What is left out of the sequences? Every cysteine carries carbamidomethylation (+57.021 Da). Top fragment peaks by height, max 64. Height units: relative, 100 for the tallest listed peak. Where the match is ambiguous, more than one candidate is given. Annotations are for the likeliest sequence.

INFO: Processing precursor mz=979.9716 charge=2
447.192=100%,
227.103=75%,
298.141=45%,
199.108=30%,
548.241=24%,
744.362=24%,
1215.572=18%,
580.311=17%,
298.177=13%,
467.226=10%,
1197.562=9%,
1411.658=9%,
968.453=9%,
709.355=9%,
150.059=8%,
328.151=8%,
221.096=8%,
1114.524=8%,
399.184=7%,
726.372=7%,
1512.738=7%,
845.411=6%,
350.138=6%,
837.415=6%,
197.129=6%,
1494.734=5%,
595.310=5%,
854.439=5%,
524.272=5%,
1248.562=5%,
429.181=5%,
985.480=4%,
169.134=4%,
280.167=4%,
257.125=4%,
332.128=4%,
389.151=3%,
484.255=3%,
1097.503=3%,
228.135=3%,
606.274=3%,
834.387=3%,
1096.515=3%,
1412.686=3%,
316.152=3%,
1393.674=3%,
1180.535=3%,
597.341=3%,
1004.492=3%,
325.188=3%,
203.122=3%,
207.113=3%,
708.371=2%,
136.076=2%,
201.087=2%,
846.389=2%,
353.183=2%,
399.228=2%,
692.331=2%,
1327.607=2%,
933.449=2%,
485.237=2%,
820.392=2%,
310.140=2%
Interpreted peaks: 150.059 y1; 169.134 PV-CO internal; 197.129 PV internal; 199.108 TP internal; 201.087 EA internal; 221.096 y2; 227.103 PE internal; 228.135 LN internal; 257.125 b3; 280.167 TPV-H2O internal; 298.141 PEA internal; 298.177 TPV internal; 310.140 ETP-H2O internal; 328.151 ETP internal; 332.128 y3-H2O; 350.138 y3; 353.183 b4-NH3; 389.151 EQM internal; 399.228 TPVT internal; 429.181 y4-H2O; 447.192 y4; 467.226 b5-NH3; 484.255 b5; 485.237 NLEQ internal; 524.272 PVTPE internal; 548.241 y5; 580.311 b6-NH3; 595.310 PVTPEA internal; 597.341 b6; 708.371 b7-H2O; 709.355 b7-NH3; 744.362 y7; 837.415 b8-NH3; 845.411 y8; 854.439 b8; 968.453 b9-NH3; 985.480 b9; 1096.515 b10-H2O; 1097.503 b10-NH3; 1114.524 b10; 1197.562 b11-H2O; 1215.572 b11; 1393.674 b13-H2O; 1494.734 b14-H2O; 1512.738 b14
Proposed sequence: QGALNLEQMETPVTPEAM (99%)
Modified residues: none | Chemical formula: C82H135N21O30S2 | Calculated monoisotopic mass: 1957.9125 Da | Precursor error: +8.2 ppm | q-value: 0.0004 | Source protein: phosphoenolpyruvate carboxykinase (GTP) (NEMVEDRAFT_v1g166171, A7S417) | Protein's organism: Nematostella vectensis | Measured neutral mass: 1957.929 Da | Cleavage: one end was not made by the enzyme

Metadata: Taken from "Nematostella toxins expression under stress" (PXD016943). Source organism: Nematostella vectensis. Three female polyps per tube frozen in liquid nitrogen, lysed in 8 M urea/400 mM ammonium bicarbonate, centrifuged, BCA assay; 10 µg protein analysed by LC-MS/MS on Q Exactive Plus, label-free quantification, technical triplicates. Recorded for this sample: material: whole polyps (3 females pooled); strain: North Carolina population; treatment: control (20 °C, normal conditions). The protein sample was treated with trypsin for digestion. Fragmentation type: HCD.